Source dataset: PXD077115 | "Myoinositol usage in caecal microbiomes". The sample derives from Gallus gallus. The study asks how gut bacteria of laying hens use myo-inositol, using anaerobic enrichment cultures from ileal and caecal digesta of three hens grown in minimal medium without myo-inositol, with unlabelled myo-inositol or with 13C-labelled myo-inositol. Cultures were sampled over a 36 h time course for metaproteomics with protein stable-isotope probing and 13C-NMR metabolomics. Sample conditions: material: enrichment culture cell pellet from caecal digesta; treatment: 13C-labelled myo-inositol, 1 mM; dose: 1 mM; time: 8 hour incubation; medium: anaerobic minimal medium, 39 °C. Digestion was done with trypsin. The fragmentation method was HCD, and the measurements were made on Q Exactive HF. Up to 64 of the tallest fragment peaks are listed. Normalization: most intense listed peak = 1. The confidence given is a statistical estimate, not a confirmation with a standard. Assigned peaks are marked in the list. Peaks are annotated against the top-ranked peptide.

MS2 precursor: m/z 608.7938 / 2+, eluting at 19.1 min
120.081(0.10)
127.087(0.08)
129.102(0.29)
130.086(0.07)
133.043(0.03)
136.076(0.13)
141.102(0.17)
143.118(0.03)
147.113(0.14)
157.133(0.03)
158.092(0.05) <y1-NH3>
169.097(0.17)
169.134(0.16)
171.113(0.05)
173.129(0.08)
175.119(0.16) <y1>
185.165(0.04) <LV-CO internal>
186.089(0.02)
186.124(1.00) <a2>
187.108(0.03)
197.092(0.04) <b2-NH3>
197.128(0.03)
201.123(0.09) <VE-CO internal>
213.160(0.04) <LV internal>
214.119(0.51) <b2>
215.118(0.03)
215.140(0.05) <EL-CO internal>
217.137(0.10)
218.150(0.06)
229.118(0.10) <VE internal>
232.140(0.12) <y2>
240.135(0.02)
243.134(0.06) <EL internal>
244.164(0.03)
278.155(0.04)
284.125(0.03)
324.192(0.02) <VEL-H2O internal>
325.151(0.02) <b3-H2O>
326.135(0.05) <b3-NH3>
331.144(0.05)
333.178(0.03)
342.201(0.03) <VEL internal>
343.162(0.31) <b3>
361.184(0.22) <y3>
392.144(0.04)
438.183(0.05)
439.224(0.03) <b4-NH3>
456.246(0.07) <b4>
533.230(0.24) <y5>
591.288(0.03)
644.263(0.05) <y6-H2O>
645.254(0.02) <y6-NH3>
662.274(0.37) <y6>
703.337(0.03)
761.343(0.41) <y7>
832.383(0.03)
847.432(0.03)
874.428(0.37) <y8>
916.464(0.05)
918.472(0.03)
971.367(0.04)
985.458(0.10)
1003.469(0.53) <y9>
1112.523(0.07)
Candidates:
1) NVELVEGDEGR [confident]
Precursor mass error: -0.1 ppm | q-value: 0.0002 | Neutral mass: 1215.573 Da